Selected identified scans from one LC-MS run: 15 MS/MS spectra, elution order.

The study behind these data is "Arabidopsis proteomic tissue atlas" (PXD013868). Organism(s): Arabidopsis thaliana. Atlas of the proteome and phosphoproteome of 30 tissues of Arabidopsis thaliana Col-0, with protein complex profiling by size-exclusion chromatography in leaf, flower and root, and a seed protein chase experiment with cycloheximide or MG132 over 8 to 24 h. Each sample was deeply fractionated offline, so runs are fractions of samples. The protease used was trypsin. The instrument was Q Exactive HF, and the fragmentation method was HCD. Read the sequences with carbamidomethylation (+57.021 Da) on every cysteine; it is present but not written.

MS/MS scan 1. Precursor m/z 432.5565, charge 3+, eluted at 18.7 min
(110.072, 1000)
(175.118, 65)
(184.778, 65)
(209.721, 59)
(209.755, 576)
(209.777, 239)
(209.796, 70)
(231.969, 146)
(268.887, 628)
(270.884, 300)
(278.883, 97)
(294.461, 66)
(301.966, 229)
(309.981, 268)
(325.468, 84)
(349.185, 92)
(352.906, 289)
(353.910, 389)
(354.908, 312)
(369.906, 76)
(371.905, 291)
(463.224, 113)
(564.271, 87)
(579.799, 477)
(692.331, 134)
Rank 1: HGRPGVGATNSSR [firm, 99%]
Assigned peaks: 110.072 Imm-H, 579.799 y12²⁺, 692.331 y7, 463.224 y4, 349.185 y3, 564.271 y5, 175.118 y1

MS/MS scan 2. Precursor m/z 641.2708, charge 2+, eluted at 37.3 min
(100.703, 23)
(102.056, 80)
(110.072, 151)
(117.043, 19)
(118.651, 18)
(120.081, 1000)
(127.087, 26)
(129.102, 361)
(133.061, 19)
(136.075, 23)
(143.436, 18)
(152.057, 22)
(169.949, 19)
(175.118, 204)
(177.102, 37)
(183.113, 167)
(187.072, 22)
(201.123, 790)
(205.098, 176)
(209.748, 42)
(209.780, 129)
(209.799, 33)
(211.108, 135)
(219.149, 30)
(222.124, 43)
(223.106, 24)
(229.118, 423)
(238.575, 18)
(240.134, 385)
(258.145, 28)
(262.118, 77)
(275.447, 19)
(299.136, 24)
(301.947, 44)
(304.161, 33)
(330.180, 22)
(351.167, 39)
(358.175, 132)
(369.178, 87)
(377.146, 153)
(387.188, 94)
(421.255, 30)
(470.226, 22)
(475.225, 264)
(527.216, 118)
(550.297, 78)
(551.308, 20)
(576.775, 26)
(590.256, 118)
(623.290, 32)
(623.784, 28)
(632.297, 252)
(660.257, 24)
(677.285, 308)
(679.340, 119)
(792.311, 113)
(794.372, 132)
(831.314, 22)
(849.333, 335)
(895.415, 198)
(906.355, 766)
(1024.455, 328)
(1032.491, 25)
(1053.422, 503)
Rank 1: EVFGGDSDGNER [firm, 99%]
Assigned peaks: 120.081 Imm-F, 201.123 a2, 906.355 y9, 1053.422 y10, 229.118 b2, 849.333 y8, 677.285 y6, 475.225 y4, 175.118 y1, 205.098 int FG, 377.146 int FGGD, 211.108 b2-H2O, 358.175 b3-H2O, 527.216 y10²⁺, 590.256 y5, 792.311 y7, 102.056 a1, 262.118 int FGG, 177.102 int FG-CO, 304.161 y2, 660.257 y6-NH3, 831.314 y8-H2O

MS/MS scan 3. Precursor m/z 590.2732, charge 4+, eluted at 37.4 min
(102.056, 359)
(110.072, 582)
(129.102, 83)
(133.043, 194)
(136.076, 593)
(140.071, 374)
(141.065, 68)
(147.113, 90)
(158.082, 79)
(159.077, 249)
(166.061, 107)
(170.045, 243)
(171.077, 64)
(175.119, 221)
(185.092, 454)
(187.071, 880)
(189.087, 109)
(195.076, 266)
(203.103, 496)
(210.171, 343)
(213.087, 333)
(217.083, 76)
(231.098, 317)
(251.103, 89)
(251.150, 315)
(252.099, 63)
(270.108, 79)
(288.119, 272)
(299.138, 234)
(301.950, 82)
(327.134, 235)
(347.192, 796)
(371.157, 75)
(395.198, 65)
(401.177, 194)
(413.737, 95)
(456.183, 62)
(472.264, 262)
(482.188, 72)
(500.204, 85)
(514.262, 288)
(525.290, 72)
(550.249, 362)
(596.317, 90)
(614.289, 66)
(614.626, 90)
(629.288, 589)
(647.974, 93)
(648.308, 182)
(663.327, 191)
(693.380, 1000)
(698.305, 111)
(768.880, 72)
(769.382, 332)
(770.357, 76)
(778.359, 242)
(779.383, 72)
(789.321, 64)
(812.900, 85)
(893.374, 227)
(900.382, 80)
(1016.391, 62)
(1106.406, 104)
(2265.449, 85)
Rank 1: ETGETSESDNHIDIHPAVNHR [firm, 99%]
Assigned peaks: 693.380 y6, 347.192 y6²⁺, 110.072 Imm-H, 203.103 a2, 102.056 a1, 213.087 b2-H2O, 769.382 y13²⁺, 231.098 b2, 288.119 b3, 472.264 y8²⁺, 175.119 y1, 648.308 y17³⁺+i, 647.974 y17³⁺, 614.626 y16³⁺+i, 500.204 b5-H2O, 812.900 y14²⁺, 270.108 b3-H2O, 525.290 y4, 614.289 y16³⁺
Probable second peptide in the scan: RDELDCSDDINDSSK, charge 3, m/z 590.25; its peaks: 147.113 y1, 401.177 b3, 514.262 b4, 550.249 y5, 629.288 b5, 663.327 y6, 778.359 y7, 789.321 b6, 1106.406 b9

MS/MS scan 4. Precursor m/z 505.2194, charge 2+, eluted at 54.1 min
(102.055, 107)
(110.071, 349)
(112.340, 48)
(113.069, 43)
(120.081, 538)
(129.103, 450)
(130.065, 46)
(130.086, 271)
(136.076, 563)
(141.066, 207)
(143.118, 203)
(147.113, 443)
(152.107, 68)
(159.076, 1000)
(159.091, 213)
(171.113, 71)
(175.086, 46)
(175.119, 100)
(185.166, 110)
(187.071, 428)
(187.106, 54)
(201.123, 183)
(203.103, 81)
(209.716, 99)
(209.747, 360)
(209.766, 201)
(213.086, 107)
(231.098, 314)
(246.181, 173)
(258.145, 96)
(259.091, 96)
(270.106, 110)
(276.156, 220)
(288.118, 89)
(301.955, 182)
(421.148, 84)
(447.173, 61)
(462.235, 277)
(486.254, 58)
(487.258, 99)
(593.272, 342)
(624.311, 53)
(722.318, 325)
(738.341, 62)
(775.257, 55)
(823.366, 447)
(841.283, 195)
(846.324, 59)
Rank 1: DATEMWEK [firm, 99%]
Assigned peaks: 159.076 a2, 129.103 y1-H2O, 823.366 y6, 147.113 y1, 187.071 b2, 593.272 y4, 722.318 y5, 231.098 int TE, 462.235 y3, 130.086 y1-NH3, 276.156 y2, 159.091 Imm-W, 270.106 b3-H2O, 213.086 int TE-H2O, 102.055 Imm-E, 258.145 y2-H2O, 288.118 b3, 203.103 int TE-CO

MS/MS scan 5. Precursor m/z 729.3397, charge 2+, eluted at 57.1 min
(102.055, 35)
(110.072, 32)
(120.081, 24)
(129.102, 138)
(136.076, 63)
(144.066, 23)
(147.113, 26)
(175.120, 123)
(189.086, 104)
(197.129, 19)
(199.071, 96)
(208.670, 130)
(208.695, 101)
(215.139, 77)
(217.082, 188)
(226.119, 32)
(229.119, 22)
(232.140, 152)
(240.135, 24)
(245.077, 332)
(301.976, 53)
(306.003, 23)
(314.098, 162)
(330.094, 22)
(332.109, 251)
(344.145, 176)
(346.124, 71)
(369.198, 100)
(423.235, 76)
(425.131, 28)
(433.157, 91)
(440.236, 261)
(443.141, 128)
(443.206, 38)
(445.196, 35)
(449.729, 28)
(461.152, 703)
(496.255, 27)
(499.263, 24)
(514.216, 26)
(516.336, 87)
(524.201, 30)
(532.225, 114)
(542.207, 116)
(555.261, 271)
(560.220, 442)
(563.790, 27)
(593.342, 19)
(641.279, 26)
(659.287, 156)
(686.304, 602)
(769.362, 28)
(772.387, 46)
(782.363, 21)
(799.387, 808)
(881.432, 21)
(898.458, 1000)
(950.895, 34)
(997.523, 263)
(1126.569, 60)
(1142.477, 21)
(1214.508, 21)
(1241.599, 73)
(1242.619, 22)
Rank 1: DTDEVVLMDAHGR [firm, 99%]
Assigned peaks: 898.458 y8, 799.387 y7, 461.152 b4, 686.304 y6, 560.220 b5, 245.077 int DE, 555.261 y5, 997.523 y9, 440.236 y4, 332.109 b3, 217.082 b2, 344.145 int DEV, 314.098 b3-H2O, 659.287 b6, 232.140 y2, 443.141 b4-H2O, 175.120 y1, 542.207 b5-H2O, 532.225 a5, 189.086 a2, 369.198 y3, 199.071 b2-H2O, 433.157 a4, 1241.599 y11, 346.124 int TDE, 1126.569 y10, 102.055 Imm-E, 445.196 int TDEV, 110.072 Imm-H, 449.729 y8²⁺, 563.790 y10²⁺, 641.279 b6-H2O, 499.263 y9²⁺, 229.119 int EV, 881.432 y8-NH3, 782.363 y7-NH3

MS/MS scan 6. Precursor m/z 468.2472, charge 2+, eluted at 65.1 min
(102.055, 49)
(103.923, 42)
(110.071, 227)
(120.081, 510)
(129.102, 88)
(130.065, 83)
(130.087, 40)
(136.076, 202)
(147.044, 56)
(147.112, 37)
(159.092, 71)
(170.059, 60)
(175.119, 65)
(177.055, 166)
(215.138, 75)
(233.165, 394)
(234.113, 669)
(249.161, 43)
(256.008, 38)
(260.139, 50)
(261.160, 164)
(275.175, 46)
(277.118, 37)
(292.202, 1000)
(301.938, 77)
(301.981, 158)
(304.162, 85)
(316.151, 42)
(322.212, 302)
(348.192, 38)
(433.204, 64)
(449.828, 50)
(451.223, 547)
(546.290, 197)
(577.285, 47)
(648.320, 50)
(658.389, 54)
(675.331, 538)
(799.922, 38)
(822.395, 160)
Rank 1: LFEIEER [firm, 99%]
Assigned peaks: 675.331 y5, 120.081 Imm-F, 233.165 a2, 546.290 y4, 261.160 b2, 822.395 y6, 304.162 y2, 175.119 y1, 433.204 y3, 102.055 Imm-E

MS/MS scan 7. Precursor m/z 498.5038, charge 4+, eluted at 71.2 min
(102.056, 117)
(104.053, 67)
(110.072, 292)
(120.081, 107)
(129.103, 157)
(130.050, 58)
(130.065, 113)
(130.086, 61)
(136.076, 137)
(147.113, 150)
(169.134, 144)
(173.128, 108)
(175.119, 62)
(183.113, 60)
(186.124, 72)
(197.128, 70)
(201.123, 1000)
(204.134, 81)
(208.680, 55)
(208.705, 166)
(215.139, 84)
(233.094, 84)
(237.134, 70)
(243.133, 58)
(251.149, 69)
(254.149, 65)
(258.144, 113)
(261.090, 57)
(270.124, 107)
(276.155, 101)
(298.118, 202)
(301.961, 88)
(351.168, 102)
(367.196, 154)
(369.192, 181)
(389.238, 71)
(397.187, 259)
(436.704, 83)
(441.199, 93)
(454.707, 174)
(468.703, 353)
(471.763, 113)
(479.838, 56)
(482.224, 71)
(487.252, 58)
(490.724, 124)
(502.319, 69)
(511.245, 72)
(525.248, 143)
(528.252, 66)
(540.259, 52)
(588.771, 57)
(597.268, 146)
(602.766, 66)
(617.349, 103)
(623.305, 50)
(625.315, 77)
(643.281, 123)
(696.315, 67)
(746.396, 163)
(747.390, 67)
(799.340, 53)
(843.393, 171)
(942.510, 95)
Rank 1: HKDEAM(ox)AHIPVEDLIEK [firm, 99%]
Assigned peaks: 468.703 b8²⁺, 110.072 Imm-H, 746.396 y6, 129.103 y1-H2O, 147.113 y1, 525.248 b9²⁺, 102.056 Imm-E, 258.144 y2-H2O, 471.763 y8²⁺, 617.349 y5, 276.155 y2, 942.510 y8, 441.199 int PVED, 389.238 y3, 502.319 y4, 104.053 Imm-M, 130.086 y1-NH3, 799.340 b7, 623.305 b11²⁺
Probable second peptide in the scan: EGLNVHFVDDYGK, charge 3, m/z 498.24; its peaks: 204.134 y2, 367.196 y3, 482.224 y4, 696.315 y6, 843.393 y7

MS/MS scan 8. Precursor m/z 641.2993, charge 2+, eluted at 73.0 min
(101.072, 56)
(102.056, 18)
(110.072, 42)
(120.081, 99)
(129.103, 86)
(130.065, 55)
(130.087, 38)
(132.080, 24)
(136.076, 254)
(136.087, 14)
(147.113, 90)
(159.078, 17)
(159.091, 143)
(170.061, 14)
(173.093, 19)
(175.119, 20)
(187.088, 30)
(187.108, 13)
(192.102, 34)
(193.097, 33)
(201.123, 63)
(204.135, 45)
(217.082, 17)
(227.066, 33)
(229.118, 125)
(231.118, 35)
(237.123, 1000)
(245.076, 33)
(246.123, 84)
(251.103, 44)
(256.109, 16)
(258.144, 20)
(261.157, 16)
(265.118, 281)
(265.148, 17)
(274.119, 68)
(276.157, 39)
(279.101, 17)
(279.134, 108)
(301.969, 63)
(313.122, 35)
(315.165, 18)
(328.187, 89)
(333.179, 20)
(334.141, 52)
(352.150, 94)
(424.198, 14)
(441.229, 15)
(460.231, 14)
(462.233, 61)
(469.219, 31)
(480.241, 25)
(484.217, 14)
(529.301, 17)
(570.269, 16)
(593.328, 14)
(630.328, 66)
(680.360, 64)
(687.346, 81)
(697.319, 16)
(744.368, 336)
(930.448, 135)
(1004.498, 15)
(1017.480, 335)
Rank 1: TYSWGGPAWEK [firm, 99%]
Assigned peaks: 237.123 a2, 744.368 y7, 1017.480 y9, 265.118 b2, 136.076 Imm-Y, 159.091 Imm-W, 930.448 y8, 352.150 b3, 147.113 y1, 129.103 y1-H2O, 246.123 int SW-CO, 687.346 y6, 274.119 int SW, 630.328 y5, 462.233 y3, 334.141 b3-H2O, 251.103 int YS, 276.157 y2, 130.087 y1-NH3, 258.144 y2-H2O, 102.056 Imm-E, 256.109 int SW-H2O, 484.217 int PAWE

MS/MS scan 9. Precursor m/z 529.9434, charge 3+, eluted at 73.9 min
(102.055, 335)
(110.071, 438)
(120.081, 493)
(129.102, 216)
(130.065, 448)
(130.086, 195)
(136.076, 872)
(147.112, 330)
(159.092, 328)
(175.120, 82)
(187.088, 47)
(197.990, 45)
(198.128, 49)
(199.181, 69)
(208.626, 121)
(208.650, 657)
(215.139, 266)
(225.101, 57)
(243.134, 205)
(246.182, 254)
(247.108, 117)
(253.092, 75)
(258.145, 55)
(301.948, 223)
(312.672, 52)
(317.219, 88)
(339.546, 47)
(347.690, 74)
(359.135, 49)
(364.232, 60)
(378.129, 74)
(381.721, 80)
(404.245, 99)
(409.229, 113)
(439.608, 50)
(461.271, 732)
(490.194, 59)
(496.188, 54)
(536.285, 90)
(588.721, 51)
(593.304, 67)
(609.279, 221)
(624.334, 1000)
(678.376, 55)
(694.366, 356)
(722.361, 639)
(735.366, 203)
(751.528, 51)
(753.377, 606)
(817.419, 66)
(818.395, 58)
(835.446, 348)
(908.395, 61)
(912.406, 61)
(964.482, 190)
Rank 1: LIHDGWLEYGSAVK [firm, 99%]
Assigned peaks: 624.334 y6, 136.076 Imm-Y, 461.271 y5, 722.361 b6, 753.377 y7, 110.071 Imm-H, 694.366 a6, 835.446 b7, 102.055 Imm-E, 147.112 y1, 159.092 Imm-W, 215.139 int LE-CO, 246.182 y2, 129.102 y1-H2O, 243.134 int LE, 735.366 y7-H2O, 130.086 y1-NH3, 964.482 b8, 409.229 b7-H2O²⁺, 404.245 y4, 536.285 b5, 317.219 y3, 253.092 int HD, 199.181 a2, 817.419 b7-H2O, 364.232 b3, 258.145 int SAV, 312.672 y6²⁺, 359.135 int DGW

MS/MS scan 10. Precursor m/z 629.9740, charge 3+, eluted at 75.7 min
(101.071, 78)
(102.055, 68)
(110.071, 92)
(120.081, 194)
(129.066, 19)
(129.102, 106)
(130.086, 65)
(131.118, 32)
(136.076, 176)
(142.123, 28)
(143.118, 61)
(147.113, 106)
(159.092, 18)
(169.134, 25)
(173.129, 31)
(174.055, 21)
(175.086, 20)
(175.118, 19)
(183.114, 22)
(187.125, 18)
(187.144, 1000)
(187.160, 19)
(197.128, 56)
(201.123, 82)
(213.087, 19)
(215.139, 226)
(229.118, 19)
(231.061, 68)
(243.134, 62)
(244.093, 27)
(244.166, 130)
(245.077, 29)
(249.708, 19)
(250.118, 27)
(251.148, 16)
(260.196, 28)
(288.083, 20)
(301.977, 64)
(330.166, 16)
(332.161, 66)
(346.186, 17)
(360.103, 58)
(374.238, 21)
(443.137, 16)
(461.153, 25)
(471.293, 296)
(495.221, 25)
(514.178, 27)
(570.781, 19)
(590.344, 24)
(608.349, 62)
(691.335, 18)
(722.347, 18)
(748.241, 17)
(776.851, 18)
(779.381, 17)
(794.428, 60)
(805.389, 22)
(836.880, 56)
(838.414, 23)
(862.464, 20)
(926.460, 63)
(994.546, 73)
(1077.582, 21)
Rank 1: TIDDETAM(ox)SLWHPNLK with an M+1 precursor [good, 90%]
Assigned peaks: 187.144 a2, 471.293 y4, 215.139 b2, 129.102 y1-H2O, 147.113 y1, 110.071 Imm-H, 201.123 int SL, 994.546 y8, 102.055 Imm-E, 231.061 int DD, 130.086 y1-NH3, 608.349 y5, 794.428 y6, 360.103 int DDE, 197.128 b2-H2O, 836.880 y14²⁺, 173.129 int SL-CO, 245.077 int DE, 260.196 y2, 461.153 int DDET, 183.114 int SL-H2O, 1077.582 y9-CH4SO, 374.238 y3, 229.118 int ID, 159.092 Imm-W, 779.381 y13²⁺, 330.166 b3

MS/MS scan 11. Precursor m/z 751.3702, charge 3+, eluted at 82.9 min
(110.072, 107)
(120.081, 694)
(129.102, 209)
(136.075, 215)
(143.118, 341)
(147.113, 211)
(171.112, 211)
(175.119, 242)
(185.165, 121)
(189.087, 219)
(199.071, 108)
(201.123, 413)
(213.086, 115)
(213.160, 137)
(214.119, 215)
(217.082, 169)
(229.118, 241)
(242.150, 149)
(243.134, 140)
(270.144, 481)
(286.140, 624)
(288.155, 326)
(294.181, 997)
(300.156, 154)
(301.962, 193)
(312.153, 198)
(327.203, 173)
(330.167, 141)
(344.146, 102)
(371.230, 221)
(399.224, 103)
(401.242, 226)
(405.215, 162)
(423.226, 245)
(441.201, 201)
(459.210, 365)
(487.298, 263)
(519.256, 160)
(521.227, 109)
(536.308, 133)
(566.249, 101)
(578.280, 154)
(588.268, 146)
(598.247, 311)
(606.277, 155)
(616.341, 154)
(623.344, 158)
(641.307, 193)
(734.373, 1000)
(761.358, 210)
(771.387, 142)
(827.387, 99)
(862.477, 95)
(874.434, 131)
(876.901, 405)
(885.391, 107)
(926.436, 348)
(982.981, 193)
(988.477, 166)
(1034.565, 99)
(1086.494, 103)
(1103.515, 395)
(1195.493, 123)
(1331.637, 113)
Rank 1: TSVLVSEEDEEATFVEPSKR [good, 90%]
Assigned peaks: 120.081 Imm-F, 270.144 b3-H2O, 876.901 y15²⁺, 926.436 y16²⁺, 288.155 b3, 487.298 y4, 423.226 y7-NH3²⁺, 175.119 y1, 401.242 b4, 189.087 b2, 982.981 y17²⁺, 616.341 y5, 1034.565 y9, 862.477 y7

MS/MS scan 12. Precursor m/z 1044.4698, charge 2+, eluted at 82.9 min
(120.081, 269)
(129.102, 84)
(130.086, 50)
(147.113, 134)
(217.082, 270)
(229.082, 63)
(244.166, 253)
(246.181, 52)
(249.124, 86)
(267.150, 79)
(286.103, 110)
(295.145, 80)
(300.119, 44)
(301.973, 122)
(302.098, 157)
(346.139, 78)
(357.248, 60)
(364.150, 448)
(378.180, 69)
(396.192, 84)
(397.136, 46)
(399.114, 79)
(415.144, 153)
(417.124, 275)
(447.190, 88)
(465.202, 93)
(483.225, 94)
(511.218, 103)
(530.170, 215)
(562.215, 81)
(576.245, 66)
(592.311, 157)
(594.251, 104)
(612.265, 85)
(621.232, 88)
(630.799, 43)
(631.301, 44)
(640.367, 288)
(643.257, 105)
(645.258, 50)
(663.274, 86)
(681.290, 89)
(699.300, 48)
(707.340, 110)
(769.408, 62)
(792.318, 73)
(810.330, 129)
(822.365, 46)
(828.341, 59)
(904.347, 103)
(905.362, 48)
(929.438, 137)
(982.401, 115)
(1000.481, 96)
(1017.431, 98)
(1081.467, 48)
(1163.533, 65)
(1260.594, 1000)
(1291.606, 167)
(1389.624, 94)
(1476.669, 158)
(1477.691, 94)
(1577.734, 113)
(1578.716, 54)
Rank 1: SEFFTSEPYACEPADLPK [firm, 99%]
Assigned peaks: 1260.594 y11, 364.150 b3, 640.367 y6, 217.082 b2, 120.081 Imm-F, 244.166 y2, 1476.669 y13, 929.438 y8, 147.113 y1, 810.330 b7-H2O, 594.251 b5-H2O, 511.218 b4, 1000.481 y9, 483.225 a4, 1389.624 y12, 681.290 b6-H2O, 621.232 int PYACE, 249.124 int FT, 612.265 b5, 129.102 y1-H2O, 396.192 int FFT, 295.145 int FF, 267.150 int FF-CO, 346.139 b3-H2O, 378.180 int FFT-H2O, 1163.533 y10, 769.408 y7, 357.248 y3, 828.341 b7, 130.086 y1-NH3, 699.300 b6, 631.301 y11²⁺+i, 630.799 y11²⁺

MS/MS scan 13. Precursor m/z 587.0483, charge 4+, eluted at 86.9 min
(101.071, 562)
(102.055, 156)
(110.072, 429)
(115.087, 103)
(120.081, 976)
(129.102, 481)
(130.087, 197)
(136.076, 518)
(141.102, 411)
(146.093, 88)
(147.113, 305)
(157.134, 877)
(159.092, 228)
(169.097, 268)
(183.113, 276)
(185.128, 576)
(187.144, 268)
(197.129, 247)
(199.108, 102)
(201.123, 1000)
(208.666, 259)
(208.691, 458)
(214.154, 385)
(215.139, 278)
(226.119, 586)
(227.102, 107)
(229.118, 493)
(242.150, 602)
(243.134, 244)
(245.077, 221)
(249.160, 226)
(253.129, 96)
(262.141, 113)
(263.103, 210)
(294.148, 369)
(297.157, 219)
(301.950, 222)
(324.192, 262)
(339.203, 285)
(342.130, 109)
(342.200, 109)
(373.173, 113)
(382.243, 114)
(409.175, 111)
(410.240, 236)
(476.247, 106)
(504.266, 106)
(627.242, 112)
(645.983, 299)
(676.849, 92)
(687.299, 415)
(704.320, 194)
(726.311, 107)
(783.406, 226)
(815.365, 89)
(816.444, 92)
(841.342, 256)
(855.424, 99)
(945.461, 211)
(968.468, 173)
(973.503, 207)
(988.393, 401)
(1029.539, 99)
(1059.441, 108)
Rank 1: APQLPEDIEWHFVGHLQSNK [good, 90%]
Assigned peaks: 120.081 Imm-F, 101.071 Imm-Q, 129.102 y1-H2O, 110.072 Imm-H, 141.102 a2, 147.113 y1, 645.983 y16³⁺, 339.203 int PQL, 169.097 b2, 410.240 b4, 159.092 Imm-W, 783.406 y7, 297.157 b3, 130.087 y1-NH3, 968.468 y16²⁺, 102.055 Imm-E, 382.243 a4, 342.130 int PED, 476.247 y4, 1029.539 y9, 855.424 y14²⁺, 676.849 y11²⁺

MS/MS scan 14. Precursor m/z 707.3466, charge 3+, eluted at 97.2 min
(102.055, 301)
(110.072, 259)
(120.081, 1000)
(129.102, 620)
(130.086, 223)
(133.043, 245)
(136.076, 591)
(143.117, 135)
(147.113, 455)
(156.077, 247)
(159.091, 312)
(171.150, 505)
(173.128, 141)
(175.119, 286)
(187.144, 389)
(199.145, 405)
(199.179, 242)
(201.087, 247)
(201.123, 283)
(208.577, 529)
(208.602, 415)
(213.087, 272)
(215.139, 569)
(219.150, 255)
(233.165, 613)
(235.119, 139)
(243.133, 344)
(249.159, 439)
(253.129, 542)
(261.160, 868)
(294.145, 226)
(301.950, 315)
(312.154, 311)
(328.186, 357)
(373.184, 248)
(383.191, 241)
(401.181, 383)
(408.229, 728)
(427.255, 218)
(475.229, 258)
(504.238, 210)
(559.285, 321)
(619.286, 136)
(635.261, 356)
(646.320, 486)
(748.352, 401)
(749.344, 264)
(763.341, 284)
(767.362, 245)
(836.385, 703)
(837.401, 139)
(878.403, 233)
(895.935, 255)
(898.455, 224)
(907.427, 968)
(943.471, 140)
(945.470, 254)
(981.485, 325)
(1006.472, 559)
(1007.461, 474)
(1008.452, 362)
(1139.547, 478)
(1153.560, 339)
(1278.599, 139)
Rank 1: ETVAEVNVETVDTEKAEEK [good, 90%]
Assigned peaks: 129.102 y1-H2O, 147.113 y1, 312.154 b3-H2O, 102.055 a1, 213.087 b2-H2O, 475.229 y8²⁺, 895.935 y16²⁺, 945.470 y17²⁺, 383.191 b4-H2O, 130.086 y1-NH3, 1278.599 y11

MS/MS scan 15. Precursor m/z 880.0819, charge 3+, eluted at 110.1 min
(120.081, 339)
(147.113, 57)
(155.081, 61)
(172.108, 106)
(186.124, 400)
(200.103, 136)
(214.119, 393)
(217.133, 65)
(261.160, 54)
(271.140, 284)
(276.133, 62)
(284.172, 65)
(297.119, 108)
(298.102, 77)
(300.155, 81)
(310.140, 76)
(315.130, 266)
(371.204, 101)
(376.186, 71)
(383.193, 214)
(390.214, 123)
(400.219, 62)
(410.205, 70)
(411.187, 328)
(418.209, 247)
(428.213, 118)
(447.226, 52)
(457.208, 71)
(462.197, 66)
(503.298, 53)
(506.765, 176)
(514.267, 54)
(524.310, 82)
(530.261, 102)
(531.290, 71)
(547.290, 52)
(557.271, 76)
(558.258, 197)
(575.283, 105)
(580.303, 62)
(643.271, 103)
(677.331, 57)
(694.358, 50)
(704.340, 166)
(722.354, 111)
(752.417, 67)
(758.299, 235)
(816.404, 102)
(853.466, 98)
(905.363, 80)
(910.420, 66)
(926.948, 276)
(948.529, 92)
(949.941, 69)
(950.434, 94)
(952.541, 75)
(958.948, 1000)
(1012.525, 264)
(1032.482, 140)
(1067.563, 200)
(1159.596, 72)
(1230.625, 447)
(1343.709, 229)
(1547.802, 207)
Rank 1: QADLFFPPDFADDFPVAM(ox)QVSHK [firm, 99%]
Assigned peaks: 958.948 y17²⁺, 120.081 Imm-F, 411.187 b4-NH3, 926.948 y17-CH4SO²⁺, 315.130 b3, 1012.525 y9, 558.258 b5-NH3, 506.765 y9²⁺, 704.340 b6-H2O, 1032.482 y18²⁺, 200.103 b2, 428.213 b4, 722.354 b6, 297.119 b3-H2O, 172.108 a2, 575.283 b5, 643.271 int PPDFAD, 816.404 y7, 371.204 y3, 950.434 y17-NH3²⁺, 948.529 y9-CH4SO, 300.155 int ADL, 298.102 b3-NH3, 310.140 int PPD, 557.271 b5-H2O, 1159.596 y10, 376.186 int DLF, 457.208 int FPPD, 410.205 b4-H2O, 949.941 y17-H2O²⁺, 910.420 y16²⁺, 284.172 y2, 580.303 y10²⁺, 400.219 a4, 147.113 y1, 261.160 int LF, 447.226 int ADLF, 547.290 a5
Probable second peptide in the scan: NVGFIYDVTDITLYK, charge 2, m/z 880.96; its peaks: 214.119 b2, 271.140 b3, 418.209 b4, 524.310 y4, 531.290 b5, 694.358 b6, 752.417 y6, 853.466 y7, 952.541 y8, 1067.563 y9, 1230.625 y10, 1343.709 y11, 1547.802 y13